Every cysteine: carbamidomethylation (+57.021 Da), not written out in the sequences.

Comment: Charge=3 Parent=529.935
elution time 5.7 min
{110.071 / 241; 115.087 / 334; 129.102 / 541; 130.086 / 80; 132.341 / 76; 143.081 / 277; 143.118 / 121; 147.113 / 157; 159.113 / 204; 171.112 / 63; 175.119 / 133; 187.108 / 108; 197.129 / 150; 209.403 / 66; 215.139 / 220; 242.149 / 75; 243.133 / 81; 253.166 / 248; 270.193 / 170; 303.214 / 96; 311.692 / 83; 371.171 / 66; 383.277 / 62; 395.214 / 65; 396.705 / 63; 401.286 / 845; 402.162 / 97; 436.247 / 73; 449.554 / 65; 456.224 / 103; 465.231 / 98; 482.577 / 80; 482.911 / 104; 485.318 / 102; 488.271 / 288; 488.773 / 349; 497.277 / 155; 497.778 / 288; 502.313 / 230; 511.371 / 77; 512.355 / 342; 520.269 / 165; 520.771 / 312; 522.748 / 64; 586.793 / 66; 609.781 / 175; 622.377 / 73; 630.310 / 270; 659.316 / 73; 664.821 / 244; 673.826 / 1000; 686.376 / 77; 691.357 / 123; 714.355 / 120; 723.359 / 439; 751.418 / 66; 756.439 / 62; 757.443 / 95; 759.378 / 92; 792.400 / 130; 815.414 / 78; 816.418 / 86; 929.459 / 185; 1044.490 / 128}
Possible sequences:
- AAVSSKDHTCEVRK - 0.99
Formula: C64H110N22O23S
Protein: Cardiomyopathy-associated protein 5 (CMYA5, Q8N3K9)
Order not shown by the fragments: C10-V12
Ions assigned:
{110.071 / 241 <Imm-H>; 115.087 / 334 <a2>; 129.102 / 541 <y1-H2O>; 130.086 / 80 <y1-NH3>; 132.341 / 76 <n/a>; 143.081 / 277 <b2>; 143.118 / 121 <n/a>; 147.113 / 157 <y1>; 159.113 / 204 <n/a>; 171.112 / 63 <n/a>; 175.119 / 133 <n/a>; 187.108 / 108 <n/a>; 197.129 / 150 <n/a>; 209.403 / 66 <n/a>; 215.139 / 220 <n/a>; 242.149 / 75 <b3>; 243.133 / 81 <n/a>; 253.166 / 248 <n/a>; 270.193 / 170 <n/a>; 303.214 / 96 <y2>; 311.692 / 83 <n/a>; 371.171 / 66 <n/a>; 383.277 / 62 <n/a>; 395.214 / 65 <n/a>; 396.705 / 63 <y6++>; 401.286 / 845 <n/a>; 402.162 / 97 <n/a>; 436.247 / 73 <n/a>; 449.554 / 65 <y11+++>; 456.224 / 103 <y7-H2O++>; 465.231 / 98 <y7++>; 482.577 / 80 <y12+++>; 482.911 / 104 <y12+++ 13C>; 485.318 / 102 <n/a>; 488.271 / 288 <n/a>; 488.773 / 349 <n/a>; 497.277 / 155 <n/a>; 497.778 / 288 <n/a>; 502.313 / 230 <n/a>; 511.371 / 77 <n/a>; 512.355 / 342 <n/a>; 520.269 / 165 <n/a>; 520.771 / 312 <n/a>; 522.748 / 64 <y8++>; 586.793 / 66 <y9++>; 609.781 / 175 <n/a>; 622.377 / 73 <n/a>; 630.310 / 270 <y10++>; 659.316 / 73 <n/a>; 664.821 / 244 <y11-H2O++>; 673.826 / 1000 <y11++>; 686.376 / 77 <n/a>; 691.357 / 123 <y5>; 714.355 / 120 <y12-H2O++>; 723.359 / 439 <y12++>; 751.418 / 66 <n/a>; 756.439 / 62 <n/a>; 757.443 / 95 <n/a>; 759.378 / 92 <n/a>; 792.400 / 130 <y6>; 815.414 / 78 <n/a>; 816.418 / 86 <n/a>; 929.459 / 185 <y7>; 1044.490 / 128 <y8>}

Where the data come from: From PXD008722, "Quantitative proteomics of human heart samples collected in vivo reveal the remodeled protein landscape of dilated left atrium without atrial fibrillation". Origin (species): Homo sapiens. Sample details: material: right atrium biopsy; clinical group: mitral valve regurgitation; fraction: 10. Protease for the digest: trypsin. Recorded with HCD fragmentation (instrument: Q Exactive).